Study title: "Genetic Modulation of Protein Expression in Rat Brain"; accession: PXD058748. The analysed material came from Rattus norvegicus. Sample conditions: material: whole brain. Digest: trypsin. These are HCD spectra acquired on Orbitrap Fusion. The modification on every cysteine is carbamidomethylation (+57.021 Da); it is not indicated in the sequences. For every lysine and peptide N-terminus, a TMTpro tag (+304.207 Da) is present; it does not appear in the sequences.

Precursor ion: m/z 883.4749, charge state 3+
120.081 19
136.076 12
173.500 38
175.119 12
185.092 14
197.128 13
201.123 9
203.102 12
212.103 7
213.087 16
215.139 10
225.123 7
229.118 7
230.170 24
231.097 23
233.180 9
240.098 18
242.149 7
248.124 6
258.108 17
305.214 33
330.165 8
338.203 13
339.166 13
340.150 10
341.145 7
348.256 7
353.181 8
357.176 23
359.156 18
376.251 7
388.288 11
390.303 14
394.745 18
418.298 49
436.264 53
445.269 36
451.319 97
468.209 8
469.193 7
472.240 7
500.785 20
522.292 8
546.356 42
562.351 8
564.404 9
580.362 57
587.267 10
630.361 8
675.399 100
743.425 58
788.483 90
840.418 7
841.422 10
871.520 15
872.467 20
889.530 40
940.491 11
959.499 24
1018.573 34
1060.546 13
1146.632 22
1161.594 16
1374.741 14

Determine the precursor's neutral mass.
It comes to 2647.403 Da, via (m/z − 1.00728) × 3.

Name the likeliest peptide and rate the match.
IQEITEQLDITTSEYEK
Probability correct: 99%
Could also be: n/a

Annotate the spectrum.
136.076  imm(Y)
185.092  TT-18 internal
197.128  IT-18 internal
201.123  LD-28 internal
203.102  TT internal
213.087  TE-18 internal
215.139  IT internal
229.118  LD internal
231.097  TE internal
240.098  QE-18 internal
242.149  QL internal
258.108  QE internal
305.214  cleaved tag
330.165  DIT internal
341.145  TEQ-18 internal
357.176  QLD internal
359.156  TEQ internal
390.303  a_1
418.298  b_1
451.319  y_1
472.240  QEIT internal
546.356  b_2
562.351  y_2-18
580.362  y_2
675.399  b_3
743.425  y_3
788.483  b_4
871.520  b_5-18
872.467  y_4
889.530  b_5
959.499  y_5
1018.573  b_6
1060.546  y_6
1146.632  b_7
1161.594  y_7
1374.741  b_9

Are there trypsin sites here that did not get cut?
No.

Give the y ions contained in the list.
y1, y2, y3, y4, y5, y6 and y7.

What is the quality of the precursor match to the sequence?
The deviation from the calculated m/z of 883.4769 is -2.3 ppm.